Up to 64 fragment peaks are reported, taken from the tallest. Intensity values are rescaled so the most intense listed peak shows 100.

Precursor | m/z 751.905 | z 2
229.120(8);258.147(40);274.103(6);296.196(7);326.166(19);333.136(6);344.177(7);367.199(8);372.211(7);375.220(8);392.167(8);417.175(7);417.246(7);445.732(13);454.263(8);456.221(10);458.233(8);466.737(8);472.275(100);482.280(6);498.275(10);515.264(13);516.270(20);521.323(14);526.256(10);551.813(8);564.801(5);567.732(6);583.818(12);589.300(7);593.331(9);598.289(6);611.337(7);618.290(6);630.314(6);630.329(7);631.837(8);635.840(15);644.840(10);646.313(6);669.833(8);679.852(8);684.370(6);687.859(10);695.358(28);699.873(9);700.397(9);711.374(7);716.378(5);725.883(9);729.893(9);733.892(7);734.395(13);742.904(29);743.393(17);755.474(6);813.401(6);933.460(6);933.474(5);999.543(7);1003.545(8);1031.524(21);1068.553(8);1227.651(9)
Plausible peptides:
#1 ITTTTEREVPVEK, 99%
Modified residues: none | Molecular formula: C64H111N17O24 | Theoretical neutral mass: 1501.7988 Da | Share of listed intensity explained: 50% | Backbone bonds with an ion: 7 of 12 | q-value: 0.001 | Organism: Cicer arietinum | Observed mass: 1501.795 Da
Fragment ions:
* 229.120 = internal EV
* 258.147 = y2-H2O
* 296.196 = internal VPV
* 375.220 = y3
* 454.263 = y4-H2O
* 458.233 = b8-NH3^2+
* 466.737 = b8^2+
* 472.275 = y4
* 516.270 = b9^2+
* 564.801 = b10^2+
* 635.840 = y11-H2O^2+
* 644.840 = y11^2+
* 695.358 = y12^2+
* 700.397 = y6
* 742.904 = precursor-H2O^2+
* 743.393 = precursor-NH3^2+
* 1003.545 = a9
* 1031.524 = b9
* 1068.553 = y9-H2O
* 1227.651 = b11

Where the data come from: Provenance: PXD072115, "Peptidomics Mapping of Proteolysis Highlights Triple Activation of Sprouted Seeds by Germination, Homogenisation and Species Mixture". Spectrometer: timsTOF Pro.